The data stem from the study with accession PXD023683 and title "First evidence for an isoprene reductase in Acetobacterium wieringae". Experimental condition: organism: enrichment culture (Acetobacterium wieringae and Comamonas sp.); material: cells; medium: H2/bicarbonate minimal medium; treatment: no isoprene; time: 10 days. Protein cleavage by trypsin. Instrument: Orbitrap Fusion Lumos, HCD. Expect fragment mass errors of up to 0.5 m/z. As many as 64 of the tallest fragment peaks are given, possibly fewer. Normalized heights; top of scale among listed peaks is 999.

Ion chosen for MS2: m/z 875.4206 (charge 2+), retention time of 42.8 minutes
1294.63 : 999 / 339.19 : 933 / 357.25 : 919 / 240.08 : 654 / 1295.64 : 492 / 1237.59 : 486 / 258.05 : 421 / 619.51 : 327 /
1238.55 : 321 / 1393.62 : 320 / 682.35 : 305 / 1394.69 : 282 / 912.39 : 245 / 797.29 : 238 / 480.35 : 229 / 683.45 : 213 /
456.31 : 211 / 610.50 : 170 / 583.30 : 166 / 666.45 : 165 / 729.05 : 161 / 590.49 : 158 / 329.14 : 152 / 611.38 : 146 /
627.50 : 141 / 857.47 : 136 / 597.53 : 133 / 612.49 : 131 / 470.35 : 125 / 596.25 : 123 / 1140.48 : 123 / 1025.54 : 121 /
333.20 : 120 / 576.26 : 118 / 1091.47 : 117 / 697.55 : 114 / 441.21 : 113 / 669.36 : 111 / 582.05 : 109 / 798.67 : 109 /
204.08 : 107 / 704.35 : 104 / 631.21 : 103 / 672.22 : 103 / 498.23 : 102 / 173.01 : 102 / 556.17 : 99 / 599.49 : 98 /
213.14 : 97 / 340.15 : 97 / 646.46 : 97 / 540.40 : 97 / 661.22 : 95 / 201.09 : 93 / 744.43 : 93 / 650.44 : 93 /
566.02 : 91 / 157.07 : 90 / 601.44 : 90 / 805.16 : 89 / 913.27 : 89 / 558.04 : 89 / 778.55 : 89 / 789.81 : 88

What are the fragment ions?
b1 (157.07) | y2 (204.08) | b2-H2O (240.08) | b2 (258.05) | y3 (333.20) | b3-H2O (339.19) | b3 (357.25) | b4 (456.31) | y4 (480.35) | b6 or y11-H2O²⁺ (610.50) | y11²⁺ (619.51) | y6 (682.35) | y13²⁺ or a7 (697.55) | y7 (797.29) | y8 (912.39) | y8 M+1 (913.27) | y9 (1025.54) | y10 (1140.48) | y11 (1237.59) | y11 M+1 (1238.55) | y12 (1294.63) | y12 M+1 (1295.64) | y13 (1393.62) | y13 M+1 (1394.69)

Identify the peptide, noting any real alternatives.
(+43.01)-ITVVGPDIDDAMFEGK [strong]

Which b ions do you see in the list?
b1, b2, b3 and b4.

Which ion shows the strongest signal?
m/z 1294.63 is y12: the last 12 residues (GPDIDDAMFEGK), charge 1+.